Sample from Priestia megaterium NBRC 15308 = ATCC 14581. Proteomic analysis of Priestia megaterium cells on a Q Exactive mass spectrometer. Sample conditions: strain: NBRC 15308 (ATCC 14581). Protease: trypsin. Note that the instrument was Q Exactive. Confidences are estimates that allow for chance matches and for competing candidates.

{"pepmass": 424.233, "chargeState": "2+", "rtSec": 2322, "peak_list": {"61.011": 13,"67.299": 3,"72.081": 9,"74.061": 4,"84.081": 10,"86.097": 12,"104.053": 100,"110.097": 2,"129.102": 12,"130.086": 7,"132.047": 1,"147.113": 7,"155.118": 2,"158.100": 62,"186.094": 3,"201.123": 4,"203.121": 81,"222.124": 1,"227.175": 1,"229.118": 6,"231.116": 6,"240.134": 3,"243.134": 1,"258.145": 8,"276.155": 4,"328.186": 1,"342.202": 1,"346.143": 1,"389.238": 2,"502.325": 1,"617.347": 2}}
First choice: MVDLIEK
Estimated probability: 65%
Could also be: MVDIIEK (prob. 25%); MVDLLEK (prob. 5%)
The sequence fits with Ile and with Leu.
Precursor neutral mass: 846.451 Da
Matched peaks (best match): 72.081 [immonium V], 84.081 [immonium K-NH3], 86.097 [immonium L/I], 104.053 [immonium M], 129.102 [y1-H2O+], 130.086 [y1-NH3+], 147.113 [y1+], 201.123 [int DL-CO], 203.121 [a2+], 227.175 [int LI], 229.118 [int DL], 231.116 [b2+], 243.134 [int IE], 258.145 [y2-H2O+], 276.155 [y2+], 328.186 [int VDL], 342.202 [int DLI], 346.143 [b3+], 389.238 [y3+], 502.325 [y4+], 617.347 [y5+]